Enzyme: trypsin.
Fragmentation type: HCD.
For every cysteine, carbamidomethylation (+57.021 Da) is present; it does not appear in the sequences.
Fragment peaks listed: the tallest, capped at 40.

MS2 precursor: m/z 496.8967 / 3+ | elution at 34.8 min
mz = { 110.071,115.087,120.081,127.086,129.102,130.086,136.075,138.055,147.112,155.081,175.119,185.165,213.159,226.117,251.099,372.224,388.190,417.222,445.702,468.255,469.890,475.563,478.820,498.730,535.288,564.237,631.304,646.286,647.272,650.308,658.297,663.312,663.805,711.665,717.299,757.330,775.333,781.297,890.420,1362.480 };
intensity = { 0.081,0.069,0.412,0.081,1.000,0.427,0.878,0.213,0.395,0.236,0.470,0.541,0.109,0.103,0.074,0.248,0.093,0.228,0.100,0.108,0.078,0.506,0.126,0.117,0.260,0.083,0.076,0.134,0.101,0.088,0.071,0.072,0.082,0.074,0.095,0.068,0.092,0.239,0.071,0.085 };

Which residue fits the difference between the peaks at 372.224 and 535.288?
The peaks are 163.064 apart, matching tyrosine (Y) with residue mass 163.063.

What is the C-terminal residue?
K = lysine.

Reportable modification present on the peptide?
Yes. To report: oxidation on M5.

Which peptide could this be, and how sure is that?
  YDREM[+15.9949]KDYGPAK (very strong)

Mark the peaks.
129.102 = y1-H2O, 130.086 = y1-NH3, 136.075 = immonium Y, 147.112 = y1, 226.117 = internal-GPA, 251.099 = a2, 372.224 = y4, 475.563 = precursor-CH4SO(3+), 535.288 = y5, 564.237 = b4, 647.272 = b5-CH4SO, 650.308 = y6, 663.312 = y11(2+)

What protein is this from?
High mobility group protein B3 (HMGB3, O15347), residues 71 to 82.